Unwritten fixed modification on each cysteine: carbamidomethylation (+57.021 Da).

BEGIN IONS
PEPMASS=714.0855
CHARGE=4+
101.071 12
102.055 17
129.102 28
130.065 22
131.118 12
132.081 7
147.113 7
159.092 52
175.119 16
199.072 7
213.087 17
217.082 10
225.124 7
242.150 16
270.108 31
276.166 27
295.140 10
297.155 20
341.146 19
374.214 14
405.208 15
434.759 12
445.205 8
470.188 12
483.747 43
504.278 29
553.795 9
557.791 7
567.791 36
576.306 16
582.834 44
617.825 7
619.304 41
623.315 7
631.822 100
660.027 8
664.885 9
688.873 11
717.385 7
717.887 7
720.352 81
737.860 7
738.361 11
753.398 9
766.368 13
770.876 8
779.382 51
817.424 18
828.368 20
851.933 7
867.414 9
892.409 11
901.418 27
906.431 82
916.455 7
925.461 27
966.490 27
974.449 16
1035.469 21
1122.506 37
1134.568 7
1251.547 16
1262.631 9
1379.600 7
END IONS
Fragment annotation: 101.071 immonium Q; 102.055 immonium E; 159.092 immonium W; 175.119 y1; 199.072 internal ES-H2O; 213.087 internal PD; 217.082 internal ES; 270.108 internal PDG; 276.166 y2; 297.155 internal PAQ; 341.146 internal QPD; 405.208 y3; 434.759 b8-H3PO4++; 445.205 y7-NH3++; 470.188 internal PDGAE; 483.747 b8++; 504.278 y4; 567.791 b10++; 582.834 b11-H3PO4++; 619.304 y5; 631.822 b11++; 688.873 b13-H3PO4++; 717.385 b14-H3PO4++; 717.887 b14-H3PO4++ 13C; 720.352 y6; 737.860 b13++; 738.361 b13++ 13C; 766.368 b14++; 817.424 b16-H3PO4++; 901.418 b17-NH3++; 906.431 y7; 925.461 b18-H3PO4++; 966.490 b8; 974.449 b18++; 1035.469 y8; 1122.506 y9; 1134.568 b10; 1251.547 y10; 1262.631 b11; 1379.600 y12
First choice: KRRSS(+79.97)TVAPAQPDGAESEWTDVETR (0.35); else KRRS(+79.97)STVAPAQPDGAESEWTDVETR (0.35); else KRRSST(+79.97)VAPAQPDGAESEWTDVETR (0.30)
Positional isomers that this scan does not fully resolve.
Source protein: Kinesin-like protein KIF23 (KIF23, Q02241)
Species: Homo sapiens

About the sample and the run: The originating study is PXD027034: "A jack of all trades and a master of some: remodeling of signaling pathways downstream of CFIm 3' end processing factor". Source species: Homo sapiens. Tandem mass spectra were obtained on Q Exactive HF.